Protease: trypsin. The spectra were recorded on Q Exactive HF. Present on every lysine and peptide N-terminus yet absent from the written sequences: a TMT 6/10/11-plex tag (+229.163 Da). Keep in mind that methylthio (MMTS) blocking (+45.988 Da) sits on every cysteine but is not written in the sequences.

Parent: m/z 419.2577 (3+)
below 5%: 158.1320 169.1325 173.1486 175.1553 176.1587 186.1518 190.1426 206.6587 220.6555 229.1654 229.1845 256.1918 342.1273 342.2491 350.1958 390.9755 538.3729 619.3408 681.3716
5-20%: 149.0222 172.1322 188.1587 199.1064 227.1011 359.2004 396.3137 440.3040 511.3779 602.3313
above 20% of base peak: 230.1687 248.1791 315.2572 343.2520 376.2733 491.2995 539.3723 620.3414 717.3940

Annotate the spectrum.
199.1064 is int PE-CO, 227.1011 is int PE, 230.1687 is intact tag, 315.2572 is a1, 342.1273 is int PED, 343.2520 is b1, 350.1958 is y4-H2O^2, 359.2004 is y4^2, 376.2733 is y1, 440.3040 is b2, 491.2995 is y2, 511.3779 is a3, 539.3723 is b3, 602.3313 is y3-H2O, 620.3414 is y3, 717.3940 is y4

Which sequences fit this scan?
IPVPEDK
Certainty: 99%
Not ruled out: none close